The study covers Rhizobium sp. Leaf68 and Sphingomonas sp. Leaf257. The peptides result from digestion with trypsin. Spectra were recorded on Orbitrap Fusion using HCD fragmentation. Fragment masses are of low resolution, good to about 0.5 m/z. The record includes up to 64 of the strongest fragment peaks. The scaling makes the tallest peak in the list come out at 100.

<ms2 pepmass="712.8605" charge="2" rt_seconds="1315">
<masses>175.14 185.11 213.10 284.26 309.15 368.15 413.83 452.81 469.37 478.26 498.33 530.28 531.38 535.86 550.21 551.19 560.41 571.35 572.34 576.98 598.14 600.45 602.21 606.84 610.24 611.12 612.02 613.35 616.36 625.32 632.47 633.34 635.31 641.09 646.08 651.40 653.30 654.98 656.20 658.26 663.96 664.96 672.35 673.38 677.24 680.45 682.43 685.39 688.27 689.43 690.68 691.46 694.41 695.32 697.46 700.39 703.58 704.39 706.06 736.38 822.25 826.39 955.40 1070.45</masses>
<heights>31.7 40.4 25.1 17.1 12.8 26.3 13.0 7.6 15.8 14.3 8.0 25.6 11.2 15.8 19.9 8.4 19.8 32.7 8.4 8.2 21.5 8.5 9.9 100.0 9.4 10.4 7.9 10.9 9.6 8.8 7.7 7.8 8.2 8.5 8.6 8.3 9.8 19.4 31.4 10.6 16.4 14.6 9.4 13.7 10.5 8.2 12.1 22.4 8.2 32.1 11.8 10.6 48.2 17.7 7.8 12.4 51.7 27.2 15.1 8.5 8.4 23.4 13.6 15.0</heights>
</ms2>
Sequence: IVAADEHETNGIR [near certain]
Modifications: none
Theoretical neutral mass: 1423.7056 Da
Precursor mass error: +0.6 ppm
Share of listed intensity explained: 45%
Observed mass: 1423.706 Da
Stretches of unproven order: T9-I12
Annotated peaks:
- y1, 175.14
- a2, 185.11
- b2, 213.10
- b3, 284.26
- y7 2+, 413.83
- y8 2+, 478.26
- y9 2+, 535.86
- y5, 560.41
- y10 2+, 571.35
- y11 2+, 606.84
- y12 2+, 656.20
- y6-NH3, 672.35
- y6, 689.43
- parent-H2O 2+, 703.58
- b7, 736.38
- y7, 826.39
- y8, 955.40
- y9, 1070.45